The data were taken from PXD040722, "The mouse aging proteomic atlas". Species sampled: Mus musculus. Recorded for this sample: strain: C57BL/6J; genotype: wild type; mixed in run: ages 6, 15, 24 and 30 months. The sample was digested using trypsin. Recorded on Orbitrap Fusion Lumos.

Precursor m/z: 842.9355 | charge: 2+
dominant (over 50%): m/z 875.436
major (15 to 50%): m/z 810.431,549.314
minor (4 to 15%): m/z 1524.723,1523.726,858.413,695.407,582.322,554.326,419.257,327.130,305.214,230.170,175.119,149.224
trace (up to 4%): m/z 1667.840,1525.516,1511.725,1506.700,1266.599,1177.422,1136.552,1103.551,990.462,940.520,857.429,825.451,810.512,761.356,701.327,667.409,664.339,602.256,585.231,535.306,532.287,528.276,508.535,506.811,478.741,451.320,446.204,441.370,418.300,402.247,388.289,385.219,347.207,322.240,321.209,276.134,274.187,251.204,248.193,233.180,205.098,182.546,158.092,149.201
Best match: [TMTpro]-NYLDPNDFGAVR
Assignment confidence: 0.99
Formula: C69[13C]7H114N18[15N]2O23
Theoretical neutral mass: 1683.8541 Da
Cleavages seen: 9 of 11
From protein: AarF domain-containing protein kinase 1 (Adck1, Q9D0L4)
Protein's organism: Mus musculus
Measured neutral mass: 1683.856 Da
Annotation: 875.44 y8, 549.31 y5, 810.43 b4, 175.12 y1, 419.26 b1, 582.32 b2, 327.13 int(DPN), 858.41 y8-NH3, 305.21 tag ion, 554.33 a2, 695.41 b3, 1136.55 b7, 402.25 y4, 761.36 y7-NH3, 1266.60 y11, 990.46 y9, 276.13 int(FGA), 857.43 y8-H2O, 532.29 y5-NH3, 602.26 int(PNDFGA), 1103.55 y10, 664.34 y6, 667.41 a3, 385.22 y4-NH3, 274.19 y2, 205.10 int(FG), 158.09 y1-NH3